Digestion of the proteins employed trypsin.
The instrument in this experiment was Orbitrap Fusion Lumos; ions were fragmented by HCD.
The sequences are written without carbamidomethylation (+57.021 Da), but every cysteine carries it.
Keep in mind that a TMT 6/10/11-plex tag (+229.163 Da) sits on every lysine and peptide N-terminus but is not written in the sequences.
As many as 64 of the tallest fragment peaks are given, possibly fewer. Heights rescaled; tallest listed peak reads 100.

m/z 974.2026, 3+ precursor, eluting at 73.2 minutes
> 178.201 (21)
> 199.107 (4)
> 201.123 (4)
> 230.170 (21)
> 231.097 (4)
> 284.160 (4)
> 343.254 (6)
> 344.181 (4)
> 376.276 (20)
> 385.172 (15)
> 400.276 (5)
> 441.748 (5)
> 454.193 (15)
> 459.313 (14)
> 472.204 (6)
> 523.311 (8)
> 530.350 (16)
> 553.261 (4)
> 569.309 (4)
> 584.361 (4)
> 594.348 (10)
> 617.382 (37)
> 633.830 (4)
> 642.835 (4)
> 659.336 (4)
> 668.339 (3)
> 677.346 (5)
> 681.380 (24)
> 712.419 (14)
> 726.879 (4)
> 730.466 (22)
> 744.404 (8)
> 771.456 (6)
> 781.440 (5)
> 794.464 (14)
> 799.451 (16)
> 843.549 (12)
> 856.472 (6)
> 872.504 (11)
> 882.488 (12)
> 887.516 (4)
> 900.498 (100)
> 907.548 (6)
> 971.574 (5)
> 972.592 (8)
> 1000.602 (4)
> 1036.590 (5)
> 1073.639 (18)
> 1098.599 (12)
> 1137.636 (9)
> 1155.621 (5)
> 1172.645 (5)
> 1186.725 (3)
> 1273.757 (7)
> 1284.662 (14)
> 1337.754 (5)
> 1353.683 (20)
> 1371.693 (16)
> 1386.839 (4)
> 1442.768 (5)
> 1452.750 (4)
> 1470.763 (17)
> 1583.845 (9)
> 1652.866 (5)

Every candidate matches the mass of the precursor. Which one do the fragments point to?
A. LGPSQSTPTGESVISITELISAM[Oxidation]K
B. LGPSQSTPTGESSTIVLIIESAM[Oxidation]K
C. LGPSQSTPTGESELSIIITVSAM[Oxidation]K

LGPSQSTPTGESVISITELISAM[Oxidation]K, choice A.

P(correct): 99%
Assignments: 376.276 y1, 523.311 y2, 594.348 y3, 681.380 y4, 794.464 y5, 907.548 y6, 1036.590 y7, 1137.636 y8, 1337.754 y10, 343.254 b1, 400.276 b2, 584.361 b4, 712.419 b5, 799.451 b6, 900.498 b7, 1098.599 b9, 1155.621 b10, 1284.662 b11, 1371.693 b12, 1470.763 b13, 1583.845 b14, 459.313 y2-64, 530.350 y3-64, 617.382 y4-64, 730.466 y5-64, 843.549 y6-64, 972.592 y7-64, 1073.639 y8-64, 1186.725 y9-64, 1273.757 y10-64, 1386.839 y11-64, 781.440 b6-18, 882.488 b7-18, 1353.683 b12-18, 1452.750 b13-18, 1652.866 b15-18, 771.456 a6, 872.504 a7, 1442.768 a13, 199.107 internal TP, 201.123 internal IS, 231.097 internal TE, 344.181 internal ITE, 385.172 internal PTGE, 472.204 internal PTGES, 230.170 whole tag